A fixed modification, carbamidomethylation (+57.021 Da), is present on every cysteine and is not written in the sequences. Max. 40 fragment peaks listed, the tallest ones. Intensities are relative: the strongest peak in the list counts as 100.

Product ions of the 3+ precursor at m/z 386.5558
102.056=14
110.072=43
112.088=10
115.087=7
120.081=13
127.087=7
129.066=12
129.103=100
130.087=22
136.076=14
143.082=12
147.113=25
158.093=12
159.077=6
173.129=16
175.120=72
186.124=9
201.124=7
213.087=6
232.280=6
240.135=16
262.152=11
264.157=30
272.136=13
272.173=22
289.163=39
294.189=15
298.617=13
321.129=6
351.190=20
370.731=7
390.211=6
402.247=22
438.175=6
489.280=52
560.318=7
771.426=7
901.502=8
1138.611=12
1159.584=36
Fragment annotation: 147.113 -> y(1) +K; 901.502 -> y(8); 129.103 -> y(1)-H2O; 130.087 -> y(1)-NH3; 240.135 -> b(2)-NH3
Match: KQPDVDKVTK (prob. 0.60); other (prob. 0.40)

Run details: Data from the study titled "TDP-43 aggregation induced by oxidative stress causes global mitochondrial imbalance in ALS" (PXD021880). The sample was prepared from Mus musculus. Digestion of the proteins employed trypsin. Analysis was carried out on Q Exactive HF. Charge deconvolution was applied to those fragments whose charge was readable.